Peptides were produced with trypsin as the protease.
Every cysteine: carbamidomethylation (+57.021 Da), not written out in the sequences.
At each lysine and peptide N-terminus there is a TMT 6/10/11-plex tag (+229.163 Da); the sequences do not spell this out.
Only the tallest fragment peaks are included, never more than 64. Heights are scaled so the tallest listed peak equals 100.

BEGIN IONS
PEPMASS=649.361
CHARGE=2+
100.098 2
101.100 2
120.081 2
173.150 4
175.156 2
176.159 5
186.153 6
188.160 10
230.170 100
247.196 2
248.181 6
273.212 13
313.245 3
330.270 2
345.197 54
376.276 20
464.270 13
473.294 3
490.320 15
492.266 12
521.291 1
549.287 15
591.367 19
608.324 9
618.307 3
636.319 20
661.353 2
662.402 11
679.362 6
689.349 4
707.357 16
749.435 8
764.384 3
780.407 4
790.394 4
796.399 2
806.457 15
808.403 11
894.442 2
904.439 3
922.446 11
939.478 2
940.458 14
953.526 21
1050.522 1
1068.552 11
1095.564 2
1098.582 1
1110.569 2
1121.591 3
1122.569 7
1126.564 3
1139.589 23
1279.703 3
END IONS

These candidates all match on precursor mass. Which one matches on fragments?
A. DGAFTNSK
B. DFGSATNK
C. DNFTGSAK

Candidate B. Count the b and y ions that match: 4 for A, 14 for B and 7 for C.

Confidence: 99%
Annotation: imm. F (120.081), cleaved tag (230.170), b1 (345.197), y1 (376.276), a2 (464.270), y2-NH3 (473.294), y2 (490.320), b2 (492.266), a3 (521.291), b3 (549.287), y3 (591.367), a4 (608.324), b4-H2O (618.307), b4 (636.319), y4 (662.402), a5 (679.362), b5-H2O (689.349), b5 (707.357), y5 (749.435), a6 (780.407), b6-H2O (790.394), y6 (806.457), b6 (808.403), b7-H2O (904.439), b7 (922.446), y7 (953.526)